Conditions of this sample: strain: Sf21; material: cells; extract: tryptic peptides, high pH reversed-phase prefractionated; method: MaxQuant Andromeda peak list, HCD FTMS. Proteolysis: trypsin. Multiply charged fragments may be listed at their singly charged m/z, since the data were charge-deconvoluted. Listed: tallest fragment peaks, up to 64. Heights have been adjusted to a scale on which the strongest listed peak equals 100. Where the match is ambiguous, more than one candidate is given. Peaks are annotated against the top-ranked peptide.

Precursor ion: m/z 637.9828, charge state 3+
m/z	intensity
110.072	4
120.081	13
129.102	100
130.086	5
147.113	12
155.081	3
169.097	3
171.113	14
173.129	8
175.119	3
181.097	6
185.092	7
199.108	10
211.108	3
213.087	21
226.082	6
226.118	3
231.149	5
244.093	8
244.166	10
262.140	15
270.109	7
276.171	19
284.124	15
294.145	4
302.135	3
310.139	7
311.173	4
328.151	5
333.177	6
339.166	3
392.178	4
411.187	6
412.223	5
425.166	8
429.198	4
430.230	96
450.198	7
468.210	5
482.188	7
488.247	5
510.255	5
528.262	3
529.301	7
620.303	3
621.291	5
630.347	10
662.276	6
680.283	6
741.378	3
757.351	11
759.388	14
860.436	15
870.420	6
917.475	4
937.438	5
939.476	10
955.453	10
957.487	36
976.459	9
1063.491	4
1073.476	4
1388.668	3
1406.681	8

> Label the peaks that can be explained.
* 147.113 = y1
* 262.140 = y2
* 333.177 = y3
* 430.230 = y4
* 529.301 = y5
* 630.347 = y6
* 759.388 = y7
* 860.436 = y8
* 957.487 = y9
* 276.171 = b2
* 488.247 = b4
* 757.351 = b7
* 955.453 = b9
* 129.102 = y1-H2O
* 130.086 = y1-NH3
* 412.223 = y4-H2O
* 741.378 = y7-H2O
* 939.476 = y9-H2O
* 1406.681 = y14-H2O
* 937.438 = b9-H2O
* 155.081 = GP internal
* 169.097 = PA internal
* 171.113 = PT-CO internal
* 181.097 = PT-H2O internal
* 185.092 = PD-CO internal
* 199.108 = PT internal
* 213.087 = PD internal
* 270.109 = PDG internal
* 284.124 = PAD internal
* 310.139 = PDP internal
* 328.151 = PTE internal
* 425.166 = PDPD internal
* 429.198 = TPTE internal
* 468.210 = PDGPT internal
* 482.188 = PDPDG internal
* 528.262 = PTETV internal
* 120.081 = imm(F)

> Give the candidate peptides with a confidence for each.
#1 FKPDPDGPTPTETVPADK, 99%

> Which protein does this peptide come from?
[histone H3]-trimethyl-L-lysine(4) demethylase (SFRICE_002305, A0A2H1W9J5, Spodoptera frugiperda), residues 234 to 251; number of other genes with the same peptide: 1.

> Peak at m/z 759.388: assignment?
m/z 759.388 is assigned as y7, that is, the last 7 residues (ETVPADK), charge 1+.

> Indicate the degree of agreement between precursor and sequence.
Calc. m/z 637.9827, error +0.2 ppm.

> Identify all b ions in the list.
b2, b4, b7 and b9.